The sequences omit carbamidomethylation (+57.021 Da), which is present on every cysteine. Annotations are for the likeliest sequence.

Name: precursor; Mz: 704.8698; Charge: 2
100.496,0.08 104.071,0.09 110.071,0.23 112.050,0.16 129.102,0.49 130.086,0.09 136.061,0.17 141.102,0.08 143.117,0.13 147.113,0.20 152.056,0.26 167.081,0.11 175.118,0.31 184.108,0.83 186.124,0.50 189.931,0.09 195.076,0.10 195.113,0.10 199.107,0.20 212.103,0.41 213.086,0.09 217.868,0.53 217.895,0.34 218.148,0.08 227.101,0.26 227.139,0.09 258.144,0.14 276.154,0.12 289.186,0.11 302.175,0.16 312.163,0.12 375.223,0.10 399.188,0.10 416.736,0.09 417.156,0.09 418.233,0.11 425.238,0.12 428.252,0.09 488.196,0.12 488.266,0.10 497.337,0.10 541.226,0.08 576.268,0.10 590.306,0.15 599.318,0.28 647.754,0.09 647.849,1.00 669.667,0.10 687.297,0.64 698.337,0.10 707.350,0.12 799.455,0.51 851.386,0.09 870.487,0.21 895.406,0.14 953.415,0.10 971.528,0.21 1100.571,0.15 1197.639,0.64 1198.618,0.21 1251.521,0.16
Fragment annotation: 129.102 is y1-H2O | 130.086 is y1-NH3 | 147.113 is y1 | 184.108 is a2 | 195.076 is b2-NH3 | 195.113 is internal PP | 199.107 is internal PE-CO | 212.103 is b2 | 227.101 is internal PE | 258.144 is y2-H2O | 276.154 is y2 | 375.223 is y3 | 399.188 is internal PETA | 425.238 is internal PVEV | 590.306 is y11-H2O²⁺ | 599.318 is y11²⁺ | 647.849 is y12²⁺ | 707.350 is b7 | 799.455 is y7 | 870.487 is y8 | 971.528 is y9 | 1100.571 is y10 | 1197.639 is y11
Assignment: NPPETAPVEVVEK
Conf.: secure
Elemental formula: C62H101N15O22
Calculated monoisotopic mass: 1407.7246 Da
Precursor mass error: +0.3 ppm
Bonds covered: 10 of 12
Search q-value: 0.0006
From protein: Msx2-interacting protein (SPEN, Q96T58)
Organism: Homo sapiens
Order not shown by the fragments: V8-V10

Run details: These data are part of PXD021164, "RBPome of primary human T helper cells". Taxon: Homo sapiens. Sample conditions: material: induced regulatory CD4+ T cells; treatment: UV crosslinking; extract: oligo-dT RNA interactome capture eluate, RNase treated. The enzyme used for digestion was trypsin. Data were collected with HCD fragmentation on Q Exactive HF.